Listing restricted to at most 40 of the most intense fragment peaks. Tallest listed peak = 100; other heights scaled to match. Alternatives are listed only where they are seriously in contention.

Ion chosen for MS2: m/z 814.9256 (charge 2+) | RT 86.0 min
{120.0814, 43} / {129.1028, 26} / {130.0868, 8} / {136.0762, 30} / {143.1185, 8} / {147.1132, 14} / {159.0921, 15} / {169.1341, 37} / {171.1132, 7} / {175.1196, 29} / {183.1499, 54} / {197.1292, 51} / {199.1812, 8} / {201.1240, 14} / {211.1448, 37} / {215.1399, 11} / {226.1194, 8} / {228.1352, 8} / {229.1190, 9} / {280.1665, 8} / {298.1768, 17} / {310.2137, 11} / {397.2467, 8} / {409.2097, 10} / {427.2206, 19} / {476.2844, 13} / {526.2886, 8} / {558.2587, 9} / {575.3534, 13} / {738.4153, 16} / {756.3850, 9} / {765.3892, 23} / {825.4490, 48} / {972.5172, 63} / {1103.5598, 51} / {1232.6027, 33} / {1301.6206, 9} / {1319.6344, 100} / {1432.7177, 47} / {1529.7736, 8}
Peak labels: 175.1196 [y1], 476.2844 [y4], 575.3534 [y5], 738.4153 [y6], 825.4490 [y7], 972.5172 [y8], 1103.5598 [y9], 1232.6027 [y10], 1319.6344 [y11], 1432.7177 [y12], 1529.7736 [y13], 765.3892 [y13²⁺], 197.1292 [b2], 310.2137 [b3], 397.2467 [b4], 526.2886 [b5], 1301.6206 [y11-H2O], 756.3850 [y13-H2O²⁺], 169.1341 [a2], 183.1499 [int. PL-CO], 201.1240 [int. LS], 211.1448 [int. PL], 280.1665 [int. PLS-H2O], 298.1768 [int. PLS], 427.2206 [int. PLSE], 558.2587 [int. PLSEM], 120.0814 [immonium F], 136.0762 [immonium Y]
Potential peptides:
- VPLSEMFSYVTSLR 99%
Error: +5.3 ppm; Bond coverage: 11 of 13; Order not fixed by the main ion series: T11-L13

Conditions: Experimental condition: material: groundwater filter biomass (0.2 µm); setting: karstic carbonate rock aquifer groundwater; extract: phenol-chloroform protein extract, in-gel tryptic digest. Protease: trypsin. Acquired on Q Exactive HF with HCD.